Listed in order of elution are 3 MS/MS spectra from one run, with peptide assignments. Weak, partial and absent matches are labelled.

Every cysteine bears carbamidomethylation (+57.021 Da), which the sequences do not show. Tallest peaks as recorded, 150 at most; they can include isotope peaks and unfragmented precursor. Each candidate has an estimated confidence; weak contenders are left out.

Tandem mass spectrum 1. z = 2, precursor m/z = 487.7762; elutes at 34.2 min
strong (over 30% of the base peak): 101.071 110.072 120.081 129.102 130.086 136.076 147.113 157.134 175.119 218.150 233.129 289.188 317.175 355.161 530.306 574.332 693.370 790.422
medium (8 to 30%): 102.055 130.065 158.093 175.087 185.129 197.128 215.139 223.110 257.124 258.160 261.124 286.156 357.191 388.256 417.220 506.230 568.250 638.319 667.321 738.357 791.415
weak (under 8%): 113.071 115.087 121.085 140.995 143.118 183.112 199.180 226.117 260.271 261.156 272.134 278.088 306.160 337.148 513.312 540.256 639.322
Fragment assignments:
  175.12 y1 +R
  417.22 y3 +QN
  530.31 y4 +I
  693.37 y5 +Y
  790.42 y6 +P
  185.13 b2 +AL
  158.09 y1-17
  272.13 y2-17
  157.13 a2
  101.07 Q immonium
  136.08 Y immonium
Ranked matches: {"ALPYIQNR": "90%"}
Modified residues: none; Theoretical neutral mass: 973.5345 Da

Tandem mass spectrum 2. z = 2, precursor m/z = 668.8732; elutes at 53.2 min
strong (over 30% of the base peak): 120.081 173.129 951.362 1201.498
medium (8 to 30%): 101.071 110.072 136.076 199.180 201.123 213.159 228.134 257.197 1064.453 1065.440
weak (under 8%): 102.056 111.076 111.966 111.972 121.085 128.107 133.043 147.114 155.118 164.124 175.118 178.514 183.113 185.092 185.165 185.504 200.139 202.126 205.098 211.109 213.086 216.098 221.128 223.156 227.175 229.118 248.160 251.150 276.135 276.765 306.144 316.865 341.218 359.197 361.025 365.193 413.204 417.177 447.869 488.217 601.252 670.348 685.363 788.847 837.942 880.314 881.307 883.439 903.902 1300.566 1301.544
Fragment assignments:
  147.11 y1 +K
  248.16 y2 +T
  883.44 y7
  228.13 b2 +IN
  341.22 b3 +I
  211.11 b2-17
  200.14 a2
  102.06 E immonium
  136.08 Y immonium
Ranked matches: {"INIIYTIEETK": "60%", "something else": "40%"}

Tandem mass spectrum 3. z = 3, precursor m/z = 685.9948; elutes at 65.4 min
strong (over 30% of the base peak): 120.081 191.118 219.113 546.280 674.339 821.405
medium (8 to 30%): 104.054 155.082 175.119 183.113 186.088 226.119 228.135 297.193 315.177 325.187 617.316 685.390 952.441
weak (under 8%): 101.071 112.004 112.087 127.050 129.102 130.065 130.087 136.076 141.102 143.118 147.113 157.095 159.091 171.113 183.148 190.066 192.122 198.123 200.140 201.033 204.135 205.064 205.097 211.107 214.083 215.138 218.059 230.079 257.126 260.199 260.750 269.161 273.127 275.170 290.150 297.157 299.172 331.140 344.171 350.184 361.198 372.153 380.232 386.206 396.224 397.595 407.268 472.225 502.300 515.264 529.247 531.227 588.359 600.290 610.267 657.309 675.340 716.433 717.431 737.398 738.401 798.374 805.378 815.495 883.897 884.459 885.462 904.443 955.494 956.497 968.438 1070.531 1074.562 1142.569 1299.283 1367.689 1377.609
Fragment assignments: -
Ranked matches: unidentified

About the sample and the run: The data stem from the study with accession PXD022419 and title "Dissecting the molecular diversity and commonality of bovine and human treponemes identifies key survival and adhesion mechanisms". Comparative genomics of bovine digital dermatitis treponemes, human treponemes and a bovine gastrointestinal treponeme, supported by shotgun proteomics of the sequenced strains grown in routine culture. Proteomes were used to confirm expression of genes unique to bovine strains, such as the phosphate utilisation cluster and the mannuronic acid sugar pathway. The sample: organism: Treponema pedis; material: cell pellet. Proteins were proteolysed with trypsin. MS instrument: Q Exactive.